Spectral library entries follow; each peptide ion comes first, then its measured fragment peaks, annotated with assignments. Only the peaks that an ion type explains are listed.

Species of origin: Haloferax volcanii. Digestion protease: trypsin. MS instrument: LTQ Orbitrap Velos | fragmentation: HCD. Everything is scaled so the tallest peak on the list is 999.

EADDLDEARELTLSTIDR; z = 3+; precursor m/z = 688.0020
102.055 137 a1
173.092 617 a2
175.119 999 y1
183.077 298 b2-H2O
201.085 109 b2
231.062 115 internal-DD
273.120 164 y2-NH3
290.143 89 y2
298.104 201 b3-H2O
413.131 278 b4-H2O
472.218 150 internal-DEAR
504.280 205 y4
591.310 424 y5
637.860 413 y11²⁺
702.379 473 y12²⁺
704.392 381 y6
759.893 607 y13²⁺
805.443 348 y7
816.436 376 y14²⁺
873.956 339 y15²⁺
918.531 134 y8
931.459 316 y16²⁺
966.987 116 y17²⁺
1047.571 142 y9
P(correct): 0.99

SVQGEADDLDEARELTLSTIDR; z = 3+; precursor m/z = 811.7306
101.071 252 imm. Q
102.055 51 imm. E
158.093 44 y1-NH3
159.077 32 internal-GE-CO
159.113 999 a2
169.061 71 internal-GE-H2O
175.119 453 y1
186.088 91 internal-QG
187.071 52 internal-GE
187.108 179 b2
228.136 27 internal-VQ
273.119 76 y2-NH3
297.120 43 internal-QGE-H2O
302.099 53 internal-ADD
315.129 61 internal-QGE
315.166 38 b3
403.234 30 y3
504.277 30 y4
591.310 108 y5
637.856 207 y11²⁺
693.375 41 y12-H2O²⁺
702.380 358 y12²⁺
704.396 62 y6
751.378 25 y13-NH3²⁺
759.896 84 y13²⁺
760.393 111 y13²⁺ isotope
805.441 85 y7
807.423 32 y14-H2O²⁺
816.434 350 y14²⁺
865.429 45 y15-NH3²⁺
873.948 272 y15²⁺
874.448 318 y15²⁺ isotope
918.520 70 y8
931.460 180 y16²⁺
966.980 243 y17²⁺
1022.993 37 y18-NH3²⁺
1031.504 112 y18²⁺
1047.567 83 y9
1051.011 44 y19-H2O²⁺
1060.012 406 y19²⁺
1115.527 165 y20-NH3²⁺
1124.041 47 y20²⁺
1186.646 29 y10-NH3
1187.646 37 y10-NH3 isotope
P(correct): 0.99

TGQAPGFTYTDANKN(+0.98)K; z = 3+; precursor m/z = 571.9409
101.071 712 imm. Q
120.081 656 imm. F
127.087 151 internal-PG-CO
129.102 454 y1-H2O
130.087 100 y1-NH3
131.082 382 a2
136.076 999 imm. Y
141.102 156 internal-AP-CO
147.113 132 y1
155.082 936 internal-PG
159.077 518 b2
169.097 90 internal-AP
172.108 211 internal-QA-CO
186.087 333 internal-GQ
200.103 84 internal-QA
217.082 114 internal-TD
226.119 417 internal-APG
237.124 307 internal-TY-CO
243.145 167 internal-NK
244.129 74 y4-NH3²⁺
259.140 100 a3
262.140 268 y2
265.119 126 internal-TY
287.135 607 b3
297.156 93 internal-QAP
302.150 374 internal-PGF
306.146 79 internal-GFT
340.161 89 b4-H2O
341.145 78 b4-NH3
358.173 281 b4
390.236 258 y3
402.161 74 internal-TDAN
403.198 179 internal-PGFT
429.212 114 internal-DANK
504.278 190 y4
512.248 81 b6
575.316 406 y5
678.826 157 y12²⁺
690.343 357 y6
774.369 77 y7-NH3
791.393 534 y7
954.453 402 y8
1055.503 310 y9
1259.590 286 y11
P(correct): 0.98

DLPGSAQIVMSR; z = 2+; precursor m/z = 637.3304
101.071 34 imm. Q
127.086 103 internal-PG-CO
155.081 292 internal-PG
175.119 142 y1
200.102 56 internal-AQ
201.123 620 a2
224.104 61 internal-PGS-H2O
229.119 40 b2
242.113 238 internal-PGS
245.123 39 y2-NH3
262.151 64 y2
287.134 42 internal-SAQ
313.150 95 internal-PGSA
341.221 35 internal-QIV
344.156 24 internal-GSAQ
358.203 23 y6-H2O²⁺
376.164 61 y3-NH3
393.191 132 y3
441.209 145 internal-PGSAQ
492.259 342 y4
523.273 128 y10²⁺
554.294 47 internal-PGSAQI
605.343 330 y5
716.373 73 y6-NH3
733.402 332 y6
804.441 261 y7
891.471 380 y8
930.483 56 y9-H2O
931.468 62 y9-NH3
948.493 999 y9
1045.544 525 y10
P(correct): 0.99